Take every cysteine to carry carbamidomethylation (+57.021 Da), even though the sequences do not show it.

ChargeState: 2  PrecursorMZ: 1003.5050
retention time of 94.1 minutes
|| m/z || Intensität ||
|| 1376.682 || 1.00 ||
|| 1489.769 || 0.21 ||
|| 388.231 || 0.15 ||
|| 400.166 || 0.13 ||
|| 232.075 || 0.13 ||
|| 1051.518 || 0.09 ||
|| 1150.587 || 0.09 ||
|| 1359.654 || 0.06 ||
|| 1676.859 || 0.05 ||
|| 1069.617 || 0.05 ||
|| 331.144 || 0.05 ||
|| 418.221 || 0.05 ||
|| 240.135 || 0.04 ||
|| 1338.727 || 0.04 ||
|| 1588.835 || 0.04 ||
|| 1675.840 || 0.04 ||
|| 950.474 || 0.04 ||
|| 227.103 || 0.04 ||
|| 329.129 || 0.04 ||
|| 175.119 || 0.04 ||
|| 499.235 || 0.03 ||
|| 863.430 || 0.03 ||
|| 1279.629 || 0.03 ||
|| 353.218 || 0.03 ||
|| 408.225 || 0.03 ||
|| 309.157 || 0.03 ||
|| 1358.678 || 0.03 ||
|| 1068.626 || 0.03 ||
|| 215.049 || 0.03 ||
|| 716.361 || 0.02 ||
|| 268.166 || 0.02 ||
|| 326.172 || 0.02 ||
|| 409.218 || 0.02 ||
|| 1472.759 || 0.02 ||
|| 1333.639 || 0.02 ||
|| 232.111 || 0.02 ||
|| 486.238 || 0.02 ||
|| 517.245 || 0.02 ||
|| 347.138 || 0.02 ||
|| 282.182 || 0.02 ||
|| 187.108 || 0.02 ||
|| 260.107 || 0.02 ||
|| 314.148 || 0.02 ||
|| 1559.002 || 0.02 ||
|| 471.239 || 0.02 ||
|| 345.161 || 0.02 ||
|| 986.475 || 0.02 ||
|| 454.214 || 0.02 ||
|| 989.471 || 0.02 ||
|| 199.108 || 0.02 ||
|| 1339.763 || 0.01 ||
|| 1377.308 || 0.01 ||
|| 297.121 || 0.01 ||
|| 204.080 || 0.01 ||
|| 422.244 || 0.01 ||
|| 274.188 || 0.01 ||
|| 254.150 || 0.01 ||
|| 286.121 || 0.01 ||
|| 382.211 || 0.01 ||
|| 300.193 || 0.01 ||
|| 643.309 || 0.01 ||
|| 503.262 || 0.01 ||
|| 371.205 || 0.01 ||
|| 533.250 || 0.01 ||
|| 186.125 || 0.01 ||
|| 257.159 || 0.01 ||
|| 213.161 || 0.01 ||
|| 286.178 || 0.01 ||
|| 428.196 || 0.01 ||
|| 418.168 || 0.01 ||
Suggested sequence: ACVSVLPEVTSFNVDNVR (very high)
Formula: C86H140N24O29S | Matched intensity: 76% | Backbone bonds with an ion: 14 of 17 | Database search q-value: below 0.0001 | Neutral mass: 2004.995 Da | Residues whose order the peaks leave open: A1-C2, F12-V14
Assigned peaks: y1 (175.119); y2 (274.188); y3 (388.231); y4 (503.262); y7 (863.430); y8 (950.474); y9 (1051.518); y10 (1150.587); y11 (1279.629); y12 (1376.682); y13 (1489.769); y14 (1588.835); b2 (232.075); b3 (331.144); b5 (517.245); y2-NH3 (257.159); y3-NH3 (371.205); y12-H2O (1358.678); y12-NH3 (1359.654); b4-H2O (400.166); b5-H2O (499.235); a2 (204.080); VS internal (187.108); PE-CO internal (199.108); VL internal (213.161); PE internal (227.103); CV-CO internal (232.111); CV internal (260.107); VSV-H2O internal (268.166); SVL-H2O internal (282.182); VSV internal (286.178); SVL internal (300.193); PEV internal (326.172); CVS-H2O internal (329.129); CVS internal (347.138)

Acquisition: Sample details: organism: Cuerna striata; material: spermatostyles (pooled from several males); extract: SDS-PAGE gel slice, in-gel tryptic digest; fraction: gel slice 2. The proteins were cleaved with trypsin. Run on Orbitrap Fusion Lumos.